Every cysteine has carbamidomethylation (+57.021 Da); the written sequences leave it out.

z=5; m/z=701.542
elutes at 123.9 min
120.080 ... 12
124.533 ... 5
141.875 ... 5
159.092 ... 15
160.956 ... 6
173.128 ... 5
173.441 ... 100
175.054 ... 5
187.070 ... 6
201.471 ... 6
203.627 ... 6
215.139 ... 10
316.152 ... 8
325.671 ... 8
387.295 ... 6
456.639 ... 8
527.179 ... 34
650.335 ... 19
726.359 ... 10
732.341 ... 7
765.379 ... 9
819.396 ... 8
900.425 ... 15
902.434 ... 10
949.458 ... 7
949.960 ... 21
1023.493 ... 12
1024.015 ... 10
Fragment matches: 650.335 [y5], 325.671 [y5^2], 902.434 [y7], 726.359 [y12^2], 819.396 [y14^2], 949.960 [y16^2], 1023.493 [y17^2], 215.139 [b2], 732.341 [b7], 900.425 [b8-H2O], 316.152 [int(TVD)], 120.080 [imm(F)], 159.092 [imm(W)]
Sequence: LTVDTDSWLQGEIFTCSVVHEALHN[+0.9840]HHTQK
Confidence: 0.80
Alternative assignments: none of these - 0.20

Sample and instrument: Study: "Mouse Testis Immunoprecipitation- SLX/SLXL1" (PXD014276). Organism: Mus musculus. Immunoprecipitation of SLX/SLXL1 from mouse testis lysate followed by mass spectrometry. Testes from wild type, Slx knockout, Slxl1 knockout and double knockout males were compared to identify interacting proteins. Testis lysate IP with SLX/SLXL1 antibody on protein A Dynabeads, on-bead trypsin digestion, C18 desalting, nano LC (C18 50 cm, 180 min gradient), Orbitrap Fusion, data-dependent CID. The digesting enzyme was trypsin. Precursors were fragmented using HCD.